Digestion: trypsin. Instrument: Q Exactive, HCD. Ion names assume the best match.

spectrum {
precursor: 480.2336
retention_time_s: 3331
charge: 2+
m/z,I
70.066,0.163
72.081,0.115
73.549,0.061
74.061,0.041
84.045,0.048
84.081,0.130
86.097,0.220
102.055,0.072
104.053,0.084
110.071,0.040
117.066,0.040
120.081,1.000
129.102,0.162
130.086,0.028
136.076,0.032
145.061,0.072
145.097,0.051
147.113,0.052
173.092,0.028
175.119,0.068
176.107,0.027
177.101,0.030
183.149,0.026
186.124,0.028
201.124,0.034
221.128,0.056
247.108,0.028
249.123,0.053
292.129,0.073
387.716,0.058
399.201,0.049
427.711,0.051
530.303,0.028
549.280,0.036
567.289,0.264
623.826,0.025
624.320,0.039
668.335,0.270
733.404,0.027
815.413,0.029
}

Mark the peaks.
175.119 is y1, 567.289 is y5, 668.335 is y6, 145.061 is b2, 292.129 is b3, 549.280 is y5-H2O, 399.201 is y7-H2O²⁺, 427.711 is y8-H2O²⁺, 117.066 is a2, 221.128 is internal-FT-CO, 249.123 is internal-FT, 74.061 is imm T, 120.081 is imm F

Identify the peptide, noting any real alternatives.
SGFTSGTFR [0.99]

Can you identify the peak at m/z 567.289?
m/z 567.289 is identified as y5, representing the last 5 residues (SGTFR), charge 1+.